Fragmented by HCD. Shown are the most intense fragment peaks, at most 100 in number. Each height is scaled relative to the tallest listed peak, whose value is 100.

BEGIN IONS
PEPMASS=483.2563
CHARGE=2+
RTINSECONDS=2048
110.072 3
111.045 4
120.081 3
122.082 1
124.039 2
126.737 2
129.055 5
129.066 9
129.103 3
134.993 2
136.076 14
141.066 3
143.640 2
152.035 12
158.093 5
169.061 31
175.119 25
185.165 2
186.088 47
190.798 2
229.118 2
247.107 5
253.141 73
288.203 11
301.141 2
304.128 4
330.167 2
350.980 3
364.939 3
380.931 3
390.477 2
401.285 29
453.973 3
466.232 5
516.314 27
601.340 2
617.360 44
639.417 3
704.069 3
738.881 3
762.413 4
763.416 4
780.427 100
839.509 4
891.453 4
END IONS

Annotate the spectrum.
- 175.12: y1+
- 288.20: y2+
- 401.29: y3+
- 516.31: y4+
- 617.36: y5+
- 780.43: y6+
- 186.09: b2+
- 762.41: y6-H2O+
- 891.45: y7-NH3+
- 169.06: b2-NH3+
- 158.09: a2+
- 229.12: internal DL
- 330.17: internal TDL
- 136.08: Imm-Y

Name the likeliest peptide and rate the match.
GQYTDLLR (prob. 99%)

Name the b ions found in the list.
b2.

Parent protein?
Serine/threonine-protein phosphatase PP1-beta catalytic subunit (PPP1CB, P62140), residues 66 to 73.

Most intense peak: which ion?
The m/z 780.427 peak is y6+, meaning the last 6 residues (YTDLLR), charge 1+.

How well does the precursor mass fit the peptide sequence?
Referenced to the computed m/z of 483.2562, the error is +0.3 ppm.